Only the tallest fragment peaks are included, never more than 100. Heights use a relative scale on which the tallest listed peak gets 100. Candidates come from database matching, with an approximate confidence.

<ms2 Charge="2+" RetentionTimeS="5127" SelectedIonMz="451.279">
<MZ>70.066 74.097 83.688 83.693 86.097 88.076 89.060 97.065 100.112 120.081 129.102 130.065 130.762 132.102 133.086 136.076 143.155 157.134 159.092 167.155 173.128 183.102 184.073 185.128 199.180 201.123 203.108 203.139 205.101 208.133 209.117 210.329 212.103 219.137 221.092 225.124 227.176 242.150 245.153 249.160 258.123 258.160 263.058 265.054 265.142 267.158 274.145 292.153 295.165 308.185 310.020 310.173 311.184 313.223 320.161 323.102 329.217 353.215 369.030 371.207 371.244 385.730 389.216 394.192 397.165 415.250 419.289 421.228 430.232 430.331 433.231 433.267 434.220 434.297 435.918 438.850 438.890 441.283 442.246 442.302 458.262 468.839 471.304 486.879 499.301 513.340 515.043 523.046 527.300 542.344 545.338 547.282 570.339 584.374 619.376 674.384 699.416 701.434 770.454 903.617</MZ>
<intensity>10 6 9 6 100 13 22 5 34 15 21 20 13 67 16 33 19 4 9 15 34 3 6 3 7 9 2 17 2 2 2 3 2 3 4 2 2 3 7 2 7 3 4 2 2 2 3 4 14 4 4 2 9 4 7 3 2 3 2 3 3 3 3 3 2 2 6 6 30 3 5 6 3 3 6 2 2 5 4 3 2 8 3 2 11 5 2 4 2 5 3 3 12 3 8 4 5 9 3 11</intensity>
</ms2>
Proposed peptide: SIKIAWAL, 99%
Elemental formula: C44H72N10O10 | Intensity explained: 35% | Taxon: Homo sapiens | Observed mass: 900.543 Da | Residues the ladder does not order: S1-I2
Fragment assignments: {"86.097": "immonium L/I", "132.102": "y1", "159.092": "immonium W", "173.128": "a2", "185.128": "y2-H2O", "201.123": "b2", "203.139": "y2", "313.223": "internal KIA", "329.217": "b3", "371.207": "y3-H2O", "385.730": "b7²⁺", "389.216": "y3", "442.246": "y4-H2O", "442.302": "b4", "499.301": "internal KIAW", "513.340": "b5", "699.416": "b6", "701.434": "y6", "770.454": "b7"}

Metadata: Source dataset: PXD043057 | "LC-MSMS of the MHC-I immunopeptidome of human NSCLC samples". Biological source: Homo sapiens. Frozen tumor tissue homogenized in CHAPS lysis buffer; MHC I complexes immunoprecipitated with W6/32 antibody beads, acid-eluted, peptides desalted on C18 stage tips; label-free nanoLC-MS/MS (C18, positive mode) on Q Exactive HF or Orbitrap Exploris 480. Take into account that no protease digestion was applied to these peptides.